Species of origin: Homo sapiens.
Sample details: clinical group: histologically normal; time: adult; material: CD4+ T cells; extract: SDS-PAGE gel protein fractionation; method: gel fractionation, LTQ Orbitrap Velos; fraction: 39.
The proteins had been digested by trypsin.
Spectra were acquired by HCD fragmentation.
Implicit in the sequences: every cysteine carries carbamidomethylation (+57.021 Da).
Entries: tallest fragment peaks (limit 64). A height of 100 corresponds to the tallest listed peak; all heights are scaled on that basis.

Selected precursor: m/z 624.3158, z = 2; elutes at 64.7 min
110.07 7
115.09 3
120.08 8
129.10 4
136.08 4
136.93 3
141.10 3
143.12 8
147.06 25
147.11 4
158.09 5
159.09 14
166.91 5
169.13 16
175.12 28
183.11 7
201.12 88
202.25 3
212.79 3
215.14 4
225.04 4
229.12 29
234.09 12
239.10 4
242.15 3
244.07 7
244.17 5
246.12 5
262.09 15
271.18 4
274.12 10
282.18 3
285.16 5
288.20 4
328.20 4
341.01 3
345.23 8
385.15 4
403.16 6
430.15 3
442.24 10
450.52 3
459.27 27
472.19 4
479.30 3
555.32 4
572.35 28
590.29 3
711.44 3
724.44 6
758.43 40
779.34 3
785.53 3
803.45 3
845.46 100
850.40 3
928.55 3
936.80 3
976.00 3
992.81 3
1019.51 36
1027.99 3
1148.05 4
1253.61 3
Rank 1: [+43.0058]-DLMSWINGIR
Certainty: 99%
Lower-ranked matches: none close
Molecular formula: C54H86N16O16S; Explained intensity: 46%; Bonds covered: 7 of 9; Source protein: Spectrin alpha chain, non-erythrocytic 1 (SPTAN1, Q13813); Residues: 1350-1359; Species: Homo sapiens
Fragment annotation: 175.12 = y1 | 288.20 = y2 | 345.23 = y3 | 459.27 = y4 | 572.35 = y5 | 758.43 = y6 | 845.46 = y7 | 403.16 = b3 | 158.09 = y1-17 | 271.18 = y2-17 | 328.20 = y3-17 | 442.24 = y4-17 | 555.32 = y5-17 | 385.15 = b3-18 | 472.19 = b4-18 | 246.12 = internal SW-28 | 274.12 = internal SW | 285.16 = internal ING | 159.09 = imm(W)